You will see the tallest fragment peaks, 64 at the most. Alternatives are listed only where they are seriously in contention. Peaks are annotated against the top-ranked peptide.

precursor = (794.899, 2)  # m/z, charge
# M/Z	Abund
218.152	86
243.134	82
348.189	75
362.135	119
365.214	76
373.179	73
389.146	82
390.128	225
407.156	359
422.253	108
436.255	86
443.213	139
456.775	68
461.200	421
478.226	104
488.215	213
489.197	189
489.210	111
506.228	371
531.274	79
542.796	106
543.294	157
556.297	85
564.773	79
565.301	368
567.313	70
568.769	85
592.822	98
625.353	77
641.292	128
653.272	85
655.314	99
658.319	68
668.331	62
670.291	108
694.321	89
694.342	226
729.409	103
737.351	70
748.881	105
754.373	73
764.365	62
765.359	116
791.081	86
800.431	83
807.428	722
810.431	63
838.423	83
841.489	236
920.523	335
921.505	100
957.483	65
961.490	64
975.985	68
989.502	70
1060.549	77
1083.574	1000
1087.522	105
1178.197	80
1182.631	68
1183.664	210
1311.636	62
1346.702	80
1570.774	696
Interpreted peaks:
218.15  y2
243.13  int. LE
348.19  y3-NH3
365.21  y3
389.15  b3-H2O
390.13  b3-NH3
407.16  b3
436.26  y4
443.21  int. LEEA
488.22  b4-H2O
489.20  b4-NH3
506.23  b4
565.30  y5
694.34  y6
764.37  b6-H2O
765.36  b6-NH3
807.43  y7
920.52  y8
1083.57  y9
1182.63  y10
Sequence: QDYVYLLEEAFAK
Reliability: 99%
Chemical formula: C75H109N15O23 | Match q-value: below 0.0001 | Order taken from the database: Q1-Y3, A12-K13

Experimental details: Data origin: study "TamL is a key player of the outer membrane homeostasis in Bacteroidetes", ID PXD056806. Biological source: Flavobacterium johnsoniae. Recorded for this sample: medium: CYE medium. Proteins were proteolysed with trypsin. Instrument | timsTOF Pro.